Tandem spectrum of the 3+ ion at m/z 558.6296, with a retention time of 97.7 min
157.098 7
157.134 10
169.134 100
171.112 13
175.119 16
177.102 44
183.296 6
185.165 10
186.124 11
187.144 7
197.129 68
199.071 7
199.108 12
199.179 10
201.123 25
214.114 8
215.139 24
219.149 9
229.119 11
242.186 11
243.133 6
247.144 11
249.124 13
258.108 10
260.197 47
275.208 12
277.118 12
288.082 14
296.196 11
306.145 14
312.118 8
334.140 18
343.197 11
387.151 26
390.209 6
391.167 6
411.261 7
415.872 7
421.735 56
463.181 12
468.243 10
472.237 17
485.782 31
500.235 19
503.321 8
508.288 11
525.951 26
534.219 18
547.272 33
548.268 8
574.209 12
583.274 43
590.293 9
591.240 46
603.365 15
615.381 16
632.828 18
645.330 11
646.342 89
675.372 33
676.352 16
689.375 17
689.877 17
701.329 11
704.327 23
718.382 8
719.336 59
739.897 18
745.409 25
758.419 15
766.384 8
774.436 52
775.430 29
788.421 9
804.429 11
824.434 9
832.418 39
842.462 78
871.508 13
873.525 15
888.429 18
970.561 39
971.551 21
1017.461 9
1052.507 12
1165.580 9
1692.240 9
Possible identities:
  (cam)-KFEEAGIPVVGDDIK, tentative, 45%
  K(cam)FEEAGIPVVGDDIK, doubtful, 25%
  KFEE(cam)AGIPVVGDDIK, doubtful, 5%
  KFE(cam)EAGIPVVGDDIK, doubtful, 5%
From protein: Myo-inositol-1-phosphate synthase GAPDH-like domain-containing protein (aq_1763, O67641)
Position in protein: 178-192
Measured neutral mass: 1672.867 Da
Marked peaks under the best match:
- 186.124: b1
- 242.186: y2-H2O
- 258.108: EAG internal
- 260.197: y2
- 288.082: GDD internal
- 296.196: PVV internal
- 387.151: EEAG internal
- 421.735: y8++
- 468.243: PVVGD internal
- 472.237: y4-H2O
- 547.272: y5
- 583.274: PVVGDD internal
- 646.342: y6
- 701.329: b6-H2O
- 719.336: b6
- 745.409: y7
- 804.429: a7
- 832.418: b7
- 842.462: y8

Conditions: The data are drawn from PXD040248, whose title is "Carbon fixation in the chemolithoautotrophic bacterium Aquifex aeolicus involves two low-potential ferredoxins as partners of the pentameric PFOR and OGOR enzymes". Organism of origin: Aquifex aeolicus. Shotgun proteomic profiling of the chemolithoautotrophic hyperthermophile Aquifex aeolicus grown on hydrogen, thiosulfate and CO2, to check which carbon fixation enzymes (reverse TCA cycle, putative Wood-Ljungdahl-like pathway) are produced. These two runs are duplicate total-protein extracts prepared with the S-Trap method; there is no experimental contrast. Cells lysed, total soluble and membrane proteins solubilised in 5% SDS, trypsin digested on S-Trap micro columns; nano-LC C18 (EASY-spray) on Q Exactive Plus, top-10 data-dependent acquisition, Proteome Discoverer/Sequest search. Sample details: strain: VF5; material: cells; medium: SME mineral medium with H2/CO2 and thiosulfate; time: late exponential phase; extract: soluble fraction. Enzyme used for proteolysis: trypsin. The technique used to fragment the peptides was HCD.